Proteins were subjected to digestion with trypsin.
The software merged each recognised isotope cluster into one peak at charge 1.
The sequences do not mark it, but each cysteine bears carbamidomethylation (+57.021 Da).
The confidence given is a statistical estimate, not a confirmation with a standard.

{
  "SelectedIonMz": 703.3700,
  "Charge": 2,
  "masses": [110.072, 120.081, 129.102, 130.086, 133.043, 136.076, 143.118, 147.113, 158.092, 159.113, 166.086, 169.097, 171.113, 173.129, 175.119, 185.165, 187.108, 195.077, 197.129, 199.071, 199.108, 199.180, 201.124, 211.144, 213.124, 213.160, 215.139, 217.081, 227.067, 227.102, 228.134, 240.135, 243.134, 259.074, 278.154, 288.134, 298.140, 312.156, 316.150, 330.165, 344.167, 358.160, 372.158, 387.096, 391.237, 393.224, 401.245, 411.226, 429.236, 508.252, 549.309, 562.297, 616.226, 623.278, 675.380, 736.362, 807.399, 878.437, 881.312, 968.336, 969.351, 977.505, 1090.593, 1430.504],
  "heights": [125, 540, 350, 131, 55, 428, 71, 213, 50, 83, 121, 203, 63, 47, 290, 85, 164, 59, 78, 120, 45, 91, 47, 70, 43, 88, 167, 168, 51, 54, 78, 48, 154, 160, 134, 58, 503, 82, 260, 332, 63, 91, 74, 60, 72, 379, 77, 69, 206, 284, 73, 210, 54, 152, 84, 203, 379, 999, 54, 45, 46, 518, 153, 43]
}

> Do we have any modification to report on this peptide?
No modifications to list.

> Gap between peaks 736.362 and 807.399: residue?
Observed 71.037, residue mass 71.037, matched to alanine (A).

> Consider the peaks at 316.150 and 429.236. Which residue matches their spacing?
The residue matching the gap of 113.086 is leucine or isoleucine (L/I), residue mass 113.084.

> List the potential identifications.
VSELVAALDDFAR (0.99)

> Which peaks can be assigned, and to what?
120.081,imm(F)
143.118,internal VA-CO
158.092,y1-NH3
159.113,a2
169.097,b2-H2O
171.113,internal VA
175.119,y1
185.165,internal LV-CO
187.108,b2
199.071,internal SE-H2O
213.160,internal LV
215.139,internal EL-CO
217.081,internal SE
243.134,internal EL
298.140,b3-H2O
312.156,internal SEL-H2O
316.150,b3
330.165,internal SEL
393.224,y3
411.226,b4-H2O
429.236,b4
508.252,y4
623.278,y5
736.362,y6
807.399,y7
878.437,y8
977.505,y9
1090.593,y10

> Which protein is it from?
Laminin subunit alpha-2 isoform X1 (LOC118273145, A0A9R0ETU8, Spodoptera frugiperda), residues 1705 to 1717 (not unique: other genes encoding it, 1).

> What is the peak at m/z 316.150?
The ion at m/z 316.150 is b3, corresponding to the first 3 residues (VSE), charge 1+.